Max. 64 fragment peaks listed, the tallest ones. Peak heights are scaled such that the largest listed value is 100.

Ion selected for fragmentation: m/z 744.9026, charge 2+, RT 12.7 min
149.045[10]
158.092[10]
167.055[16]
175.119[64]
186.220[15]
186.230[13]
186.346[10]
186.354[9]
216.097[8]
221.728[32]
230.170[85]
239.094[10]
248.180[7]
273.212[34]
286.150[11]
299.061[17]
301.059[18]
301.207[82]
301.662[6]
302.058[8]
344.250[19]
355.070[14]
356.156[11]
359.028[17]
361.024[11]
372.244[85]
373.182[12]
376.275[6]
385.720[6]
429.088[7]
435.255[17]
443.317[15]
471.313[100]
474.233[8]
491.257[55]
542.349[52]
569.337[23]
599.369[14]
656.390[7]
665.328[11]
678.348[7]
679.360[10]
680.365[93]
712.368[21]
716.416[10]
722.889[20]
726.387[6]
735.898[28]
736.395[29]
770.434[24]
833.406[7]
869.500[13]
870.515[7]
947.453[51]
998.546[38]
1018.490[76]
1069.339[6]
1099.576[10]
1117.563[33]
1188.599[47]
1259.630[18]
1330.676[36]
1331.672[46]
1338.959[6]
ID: [TMT6plex]-AAVAGGNVETSQR
Confidence: 99%
Alternative assignments: none found
Error: +0.8 ppm
Explained intensity: 63%
Cleavages seen: 10 of 12
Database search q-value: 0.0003
Annotated peaks: 471.313: b3; 372.244: b2; 230.170: tag ion; 301.207: b1; 1018.490: y10; 175.119: y1; 491.257: y4; 542.349: b4; 947.453: y9; 1188.599: y12; 998.546: b9; 273.212: a1; 1117.563: y11; 736.395: precursor-H2O 2+ isotope; 735.898: precursor-H2O 2+; 770.434: b7; 344.250: a2; 443.317: a3; 599.369: b5; 869.500: b8; 373.182: y3-NH3; 286.150: y2-NH3; 158.092: y1-NH3; 474.233: y9 2+; 216.097: internal-SQ; 833.406: y7; 656.390: b6

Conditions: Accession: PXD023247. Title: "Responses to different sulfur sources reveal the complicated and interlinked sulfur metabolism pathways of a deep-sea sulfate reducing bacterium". Derived from Oceanidesulfovibrio marinus. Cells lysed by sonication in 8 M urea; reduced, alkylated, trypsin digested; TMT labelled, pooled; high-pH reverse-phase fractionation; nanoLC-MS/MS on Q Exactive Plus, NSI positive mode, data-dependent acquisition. Recorded for this sample: run type: fraction series; strain: CS1; material: cells. The protease here was trypsin. Run on Q Exactive Plus, fragmented with HCD.